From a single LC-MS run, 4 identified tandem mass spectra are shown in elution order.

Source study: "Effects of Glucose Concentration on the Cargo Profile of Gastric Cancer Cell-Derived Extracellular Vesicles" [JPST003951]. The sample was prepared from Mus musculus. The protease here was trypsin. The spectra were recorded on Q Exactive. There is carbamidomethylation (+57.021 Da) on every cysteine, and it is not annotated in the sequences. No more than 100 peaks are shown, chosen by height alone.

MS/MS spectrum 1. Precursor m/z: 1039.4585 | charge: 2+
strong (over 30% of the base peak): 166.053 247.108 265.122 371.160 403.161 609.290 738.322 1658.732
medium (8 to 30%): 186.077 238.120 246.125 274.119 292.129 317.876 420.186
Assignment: QYQGPTGDSSATFEKESVM(ox)
Match confidence: 90%
Error: +3.8 ppm; Protein match: Neutral amino acid transporter B(0) (Slc1a5, P51912)
Peak assignments:
166.053	y1
265.122	y2
609.290	y5
1658.732	y16
292.129	b2
420.186	b3
274.119	b2-H2O
403.161	b3-NH3

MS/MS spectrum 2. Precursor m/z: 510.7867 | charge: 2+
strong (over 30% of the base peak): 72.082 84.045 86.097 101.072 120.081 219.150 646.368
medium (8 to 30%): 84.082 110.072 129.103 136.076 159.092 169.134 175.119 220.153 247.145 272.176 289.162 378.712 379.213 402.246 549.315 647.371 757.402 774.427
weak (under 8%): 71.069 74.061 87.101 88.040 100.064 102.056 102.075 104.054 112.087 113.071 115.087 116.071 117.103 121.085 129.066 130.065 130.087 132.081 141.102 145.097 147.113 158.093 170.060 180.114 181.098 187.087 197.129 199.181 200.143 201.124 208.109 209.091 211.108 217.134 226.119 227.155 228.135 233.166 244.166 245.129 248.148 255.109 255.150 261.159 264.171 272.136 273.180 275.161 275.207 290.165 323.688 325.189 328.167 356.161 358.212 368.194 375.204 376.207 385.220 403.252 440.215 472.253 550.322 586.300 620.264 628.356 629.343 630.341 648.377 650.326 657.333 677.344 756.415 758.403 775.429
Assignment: FVQPFLNR
Match confidence: 99%
Error: +3.5 ppm; Protein match: GPI-anchor transamidase component PIGS (Pigs, Q6PD26)
Peak assignments:
175.119	y1
289.162	y2
402.246	y3
549.315	y4
275.161	y4++
646.368	y5
323.688	y5++
774.427	y6
247.145	b2
375.204	b3
472.253	b4
158.093	y1-NH3
272.136	y2-NH3
385.220	y3-NH3
629.343	y5-NH3
757.402	y6-NH3
219.150	a2
217.134	internal-PF-CO
226.119	internal-QP
228.135	internal-VQ
233.166	internal-FL-CO
245.129	internal-PF
261.159	internal-FL
325.189	internal-VQP
358.212	internal-PFL
72.082	immonium V
84.045	immonium Q-NH3
86.097	immonium L/I
101.072	immonium Q
112.087	immonium R-NH3
120.081	immonium F
87.101	immonium L/I iso1
102.075	immonium Q iso1
121.085	immonium F iso1
220.153	a2 iso1
248.148	b2 iso1
290.165	y2 iso1
376.207	b3 iso1
403.252	y3 iso1
550.322	y4 iso1
630.341	y5-NH3 iso1
647.371	y5 iso1
648.377	y5 iso2
758.403	y6-NH3 iso1
775.429	y6 iso1

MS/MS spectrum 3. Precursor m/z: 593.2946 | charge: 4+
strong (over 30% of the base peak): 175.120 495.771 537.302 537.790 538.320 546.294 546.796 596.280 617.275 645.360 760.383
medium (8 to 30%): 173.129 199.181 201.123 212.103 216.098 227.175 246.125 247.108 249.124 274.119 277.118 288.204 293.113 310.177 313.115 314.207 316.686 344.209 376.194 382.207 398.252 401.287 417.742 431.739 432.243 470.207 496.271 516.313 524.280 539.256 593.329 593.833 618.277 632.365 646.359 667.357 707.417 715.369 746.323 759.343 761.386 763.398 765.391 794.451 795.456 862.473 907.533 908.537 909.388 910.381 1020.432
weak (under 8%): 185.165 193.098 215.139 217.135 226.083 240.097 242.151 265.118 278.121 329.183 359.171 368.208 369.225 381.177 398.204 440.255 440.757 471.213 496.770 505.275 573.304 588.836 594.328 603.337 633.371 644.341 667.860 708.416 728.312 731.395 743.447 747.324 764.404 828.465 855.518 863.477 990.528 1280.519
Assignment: LQRPHMVQTLEQYEFCYK
Match confidence: 99%
Error: +8.3 ppm
Peak assignments:
310.177	y2
470.207	y3
617.275	y4
746.323	y5
909.388	y6
242.151	b2
398.252	b3
632.365	b5
316.686	b5++
763.398	b6
382.207	b6++
862.473	b7
431.739	b7++
990.528	b8
495.771	b8++
546.294	b9++
667.357	b11++
731.395	b12++
728.312	y5-H2O
329.183	internal-VQT
432.243	b7++ iso1
471.213	y3 iso1
496.271	b8++ iso1
496.770	b8++ iso2
546.796	b9++ iso1
618.277	y4 iso1
633.371	b5 iso1
667.860	b11++ iso1
747.324	y5 iso1
764.404	b6 iso1
863.477	b7 iso1

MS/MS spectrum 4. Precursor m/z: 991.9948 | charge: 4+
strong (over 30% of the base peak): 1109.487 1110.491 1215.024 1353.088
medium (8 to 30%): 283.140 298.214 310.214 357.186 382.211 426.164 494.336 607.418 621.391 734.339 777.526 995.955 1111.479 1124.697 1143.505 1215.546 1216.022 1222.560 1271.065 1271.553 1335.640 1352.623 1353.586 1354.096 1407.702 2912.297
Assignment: NAPVLLALLGIWYINCYGCETHALLPYDQYMHR
Match confidence: 90%
Error: +6.0 ppm; Protein match: Glucose-6-phosphate isomerase (Gpi, P06745)
Peak assignments:
734.339	y5
1109.487	y8
1222.560	y9
1335.640	y10
995.955	y16++
1271.065	y20++
283.140	b3
382.211	b4
298.214	internal-LLA
310.214	internal-PVL
494.336	internal-PVLLA
607.418	internal-PVLLAL
1110.491	y8 iso1